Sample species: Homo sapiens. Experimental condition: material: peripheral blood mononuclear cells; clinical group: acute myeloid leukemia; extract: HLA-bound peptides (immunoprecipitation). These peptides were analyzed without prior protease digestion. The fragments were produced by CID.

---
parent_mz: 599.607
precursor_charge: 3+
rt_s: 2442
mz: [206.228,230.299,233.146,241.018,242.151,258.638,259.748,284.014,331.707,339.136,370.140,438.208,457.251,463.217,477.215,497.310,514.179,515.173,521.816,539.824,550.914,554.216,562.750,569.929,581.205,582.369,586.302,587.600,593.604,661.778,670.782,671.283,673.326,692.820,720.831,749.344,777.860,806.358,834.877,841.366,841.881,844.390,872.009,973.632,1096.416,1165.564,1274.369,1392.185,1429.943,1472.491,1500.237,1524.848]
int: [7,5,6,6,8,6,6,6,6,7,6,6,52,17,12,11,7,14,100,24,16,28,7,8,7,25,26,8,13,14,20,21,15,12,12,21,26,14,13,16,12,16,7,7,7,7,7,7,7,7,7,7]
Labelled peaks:
y5 457.251
y6 +E 586.302
y7 +S 673.326
y10 +GGG 844.390
y15²⁺ 720.831
y16²⁺ +G 749.344
y17²⁺ +G 777.860
y18²⁺ +G 806.358
y19²⁺ +G 834.877
b11²⁺ 477.215
b14²⁺ +GGG 562.750
b16²⁺ +SE 670.782
b20²⁺ 841.366
b6-H2O 339.136
b16-H2O²⁺ 661.778
precursor-H2O³⁺ 593.604
b16²⁺ isotope 671.283
Putative IDs:
1. AGGGGGGGRYYGGGSEGGRAP - high, 99%
Modified residues: none | Formula: C73H109N27O27 | Theoretical neutral mass: 1795.7986 Da | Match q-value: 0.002 | Organism: Homo sapiens